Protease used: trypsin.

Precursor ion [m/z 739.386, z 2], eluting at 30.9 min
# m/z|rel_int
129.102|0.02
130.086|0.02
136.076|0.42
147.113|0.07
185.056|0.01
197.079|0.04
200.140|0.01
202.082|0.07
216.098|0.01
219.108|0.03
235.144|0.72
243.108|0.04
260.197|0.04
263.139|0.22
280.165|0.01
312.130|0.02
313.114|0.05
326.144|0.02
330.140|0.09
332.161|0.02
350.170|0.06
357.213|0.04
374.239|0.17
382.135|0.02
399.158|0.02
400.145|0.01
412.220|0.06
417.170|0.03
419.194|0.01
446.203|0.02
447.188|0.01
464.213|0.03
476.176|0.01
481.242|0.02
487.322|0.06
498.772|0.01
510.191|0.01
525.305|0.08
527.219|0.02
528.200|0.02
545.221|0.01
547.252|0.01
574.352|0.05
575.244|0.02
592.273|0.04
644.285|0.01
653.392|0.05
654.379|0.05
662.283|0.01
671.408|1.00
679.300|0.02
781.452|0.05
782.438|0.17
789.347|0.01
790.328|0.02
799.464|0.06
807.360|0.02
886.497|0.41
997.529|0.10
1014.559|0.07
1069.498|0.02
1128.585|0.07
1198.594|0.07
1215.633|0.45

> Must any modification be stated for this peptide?
No.

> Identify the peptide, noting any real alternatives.
  YVSNQSQPSINLK | very strong, 99%

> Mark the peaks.
147.113,y1
260.197,y2
374.239,y3
487.322,y4
574.352,y5
671.408,y6
799.464,y7
886.497,y8
1014.559,y9
1128.585,y10
1215.633,y11
263.139,b2
350.170,b3
464.213,b4
592.273,b5
679.300,b6
807.360,b7
129.102,y1-H2O
130.086,y1-NH3
357.213,y3-NH3
653.392,y6-H2O
654.379,y6-NH3
781.452,y7-H2O
782.438,y7-NH3
997.529,y9-NH3
498.772,y9-H2O 2+
1198.594,y11-NH3
332.161,b3-H2O
446.203,b4-H2O
447.188,b4-NH3
575.244,b5-NH3
662.283,b6-NH3
789.347,b7-H2O
790.328,b7-NH3
235.144,a2
202.082,SN internal
216.098,QS internal
243.108,NQ internal
312.130,SNQ-H2O internal
330.140,SNQ internal
412.220,PSIN internal
417.170,SNQS internal
525.305,PSINL internal
136.076,immonium Y

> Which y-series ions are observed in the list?
y1, y2, y3, y4, y5, y6, y7, y8, y9, y10 and y11.

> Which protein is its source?
Uncharacterized protein (SMACR_05434, A0A8S8ZN17), residues 213 to 225.